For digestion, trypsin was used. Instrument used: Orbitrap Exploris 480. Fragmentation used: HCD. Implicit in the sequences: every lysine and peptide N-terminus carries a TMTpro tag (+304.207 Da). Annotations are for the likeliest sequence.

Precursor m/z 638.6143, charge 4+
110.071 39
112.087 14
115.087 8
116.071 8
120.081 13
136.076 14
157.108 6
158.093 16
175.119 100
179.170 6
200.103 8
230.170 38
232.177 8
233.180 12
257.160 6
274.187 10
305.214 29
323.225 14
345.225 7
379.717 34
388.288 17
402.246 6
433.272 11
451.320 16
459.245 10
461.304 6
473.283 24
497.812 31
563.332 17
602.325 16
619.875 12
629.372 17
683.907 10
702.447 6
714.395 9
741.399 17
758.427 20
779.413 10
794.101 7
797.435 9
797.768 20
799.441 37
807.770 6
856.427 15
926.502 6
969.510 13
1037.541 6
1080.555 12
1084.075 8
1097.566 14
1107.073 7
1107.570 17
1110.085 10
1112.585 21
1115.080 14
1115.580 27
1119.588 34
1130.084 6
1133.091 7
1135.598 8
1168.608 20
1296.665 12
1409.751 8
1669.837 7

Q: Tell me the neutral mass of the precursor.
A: 2550.428 Da, which is the difference m/z − 1.00728 multiplied by 4.

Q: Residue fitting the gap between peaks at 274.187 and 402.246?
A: Gap 128.059: glutamine (Q), residue mass 128.059.

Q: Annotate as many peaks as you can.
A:
y1: 175.119
y2: 274.187
y3: 402.246
y4: 473.283
y5: 602.325
y6: 758.427
y6^2+: 379.717
y13^2+: 779.413
b1: 433.272
b3^2+: 497.812
b4^2+: 563.332
b5^2+: 619.875
b6^2+: 683.907
y1-H2O: 157.108
y1-NH3: 158.093
y2-NH3: 257.160
y6-NH3: 741.399
y7-NH3: 856.427
y8-NH3: 969.510
y9-NH3: 1097.566
y10-NH3: 1168.608
y11-NH3: 1296.665
y12-NH3: 1409.751
y14-NH3: 1669.837
int. QA: 200.103
immonium R-NH3: 112.087
tag ion: 305.214

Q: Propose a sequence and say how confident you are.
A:
- QKEMLQAQLDREAQVR (confident)

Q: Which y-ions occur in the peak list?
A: y1, y2, y3, y4, y5, y6 and y13.